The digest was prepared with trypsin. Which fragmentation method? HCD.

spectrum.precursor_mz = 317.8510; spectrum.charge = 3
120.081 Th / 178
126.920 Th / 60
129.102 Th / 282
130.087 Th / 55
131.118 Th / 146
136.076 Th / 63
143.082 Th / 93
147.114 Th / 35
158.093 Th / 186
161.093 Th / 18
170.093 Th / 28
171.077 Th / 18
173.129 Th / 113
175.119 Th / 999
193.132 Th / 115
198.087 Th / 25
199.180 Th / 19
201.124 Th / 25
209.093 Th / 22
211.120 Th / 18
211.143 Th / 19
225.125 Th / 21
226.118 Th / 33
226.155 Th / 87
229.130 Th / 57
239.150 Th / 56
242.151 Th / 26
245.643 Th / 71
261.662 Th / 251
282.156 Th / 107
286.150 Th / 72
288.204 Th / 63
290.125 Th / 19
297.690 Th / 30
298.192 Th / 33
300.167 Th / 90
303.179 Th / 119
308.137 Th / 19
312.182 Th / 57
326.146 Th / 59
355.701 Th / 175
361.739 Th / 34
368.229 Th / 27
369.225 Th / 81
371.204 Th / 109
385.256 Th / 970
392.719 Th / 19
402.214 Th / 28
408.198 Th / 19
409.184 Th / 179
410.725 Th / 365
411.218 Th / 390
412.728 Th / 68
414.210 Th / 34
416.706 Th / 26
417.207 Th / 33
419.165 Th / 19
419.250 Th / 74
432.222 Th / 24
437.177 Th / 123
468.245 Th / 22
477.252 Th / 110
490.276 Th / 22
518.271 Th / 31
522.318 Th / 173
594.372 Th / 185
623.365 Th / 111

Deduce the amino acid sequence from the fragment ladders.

The precursor sits at m/z 317.8510 with charge 3+, so the neutral mass is 950.531 Da.

y series, read from the C-terminus, beginning at water plus a proton (19.018):
y1 175.119: +156.101 = R
y2 288.204: +113.085 = L/I
y3 385.256: +97.052 = P
y4 522.318: +137.062 = H
y5 623.365: +101.047 = T
Subtract the last y ion from the whole peptide (MH+): 328.17 = a gap of unknown composition

These steps get as far as [gap 328.17]THPLR, leaving the gaps open. L = Leu or Ile.

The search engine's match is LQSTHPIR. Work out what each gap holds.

The gap of 328.17 is LQS, calculated 328.175.
The whole peptide comes to 950.530 Da, against 950.531 measured.

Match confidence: 0.99
Peaks accounted for: 175.119 -> y1 +R, 288.204 -> y2 +I, 385.256 -> y3 +P, 193.132 -> y3^2, 522.318 -> y4 +H, 261.662 -> y4^2, 623.365 -> y5 +T, 312.182 -> y5^2, 355.701 -> y6^2 +S, 242.151 -> b2 +LQ, 158.093 -> y1-17, 368.229 -> y3-17, 303.179 -> y5-18^2, 410.725 -> y7-18^2, 411.218 -> y7-17^2, 225.125 -> b2-17, 211.143 -> int PI, 308.137 -> int STH-18, 326.146 -> int STH